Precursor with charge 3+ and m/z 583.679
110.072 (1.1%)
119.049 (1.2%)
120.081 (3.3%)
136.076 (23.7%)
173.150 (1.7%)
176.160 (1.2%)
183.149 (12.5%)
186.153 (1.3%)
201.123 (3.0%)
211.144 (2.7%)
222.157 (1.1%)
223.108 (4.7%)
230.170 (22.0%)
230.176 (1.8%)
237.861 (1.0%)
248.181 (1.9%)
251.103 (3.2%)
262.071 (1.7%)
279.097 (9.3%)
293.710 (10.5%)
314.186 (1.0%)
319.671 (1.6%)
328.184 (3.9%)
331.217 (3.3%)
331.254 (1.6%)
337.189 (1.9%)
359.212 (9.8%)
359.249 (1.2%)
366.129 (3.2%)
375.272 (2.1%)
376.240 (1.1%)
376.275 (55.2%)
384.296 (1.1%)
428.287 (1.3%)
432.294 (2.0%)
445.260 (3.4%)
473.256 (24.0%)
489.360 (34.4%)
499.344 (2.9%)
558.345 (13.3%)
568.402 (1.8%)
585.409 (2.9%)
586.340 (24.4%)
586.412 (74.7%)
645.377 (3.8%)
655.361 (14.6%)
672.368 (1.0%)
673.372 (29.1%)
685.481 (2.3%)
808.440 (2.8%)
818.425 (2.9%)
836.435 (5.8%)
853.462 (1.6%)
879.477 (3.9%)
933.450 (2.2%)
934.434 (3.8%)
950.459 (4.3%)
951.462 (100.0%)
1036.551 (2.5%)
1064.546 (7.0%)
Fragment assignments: Imm-Y at 136.076; internal PL-CO at 183.149; internal LS at 201.123; internal PL at 211.144; internal SY-CO at 223.108; whole tag at 230.170; internal SY at 251.103; internal YD at 279.097; y3²⁺ at 293.710; internal DLV at 328.184; a1 at 331.217; b1 at 359.212; y1-NH3 at 359.249; internal SYD at 366.129; y1 at 376.275; a2 at 445.260; b2 at 473.256; y2 at 489.360; a3 at 558.345; y3-H2O at 568.402; b3 at 586.340; y3 at 586.412; a4 at 645.377; b4-H2O at 655.361; b4 at 673.372; y4 at 685.481; a5 at 808.440; b5-H2O at 818.425; b5 at 836.435; b6-H2O at 933.450; b6-NH3 at 934.434; b6 at 951.462; a7 at 1036.551; b7 at 1064.546
Candidate: [+229.1629]-ENLSYDLVPLK[+229.1629] - 0.99
Chemical formula: C75[13C]8H135N15[15N]2O23
Theoretical neutral mass: 1748.0126 Da
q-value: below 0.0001
Taxon: Homo sapiens
Neutral mass: 1748.015 Da

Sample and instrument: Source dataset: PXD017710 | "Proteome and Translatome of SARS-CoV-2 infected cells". The biological source of the sample is Homo sapiens. Recorded for this sample: run type: fraction series; material: cells; fraction: 4. The proteins underwent trypsin digestion. The peptide ions were fragmented by HCD; the mass spectrometer was Q Exactive HF.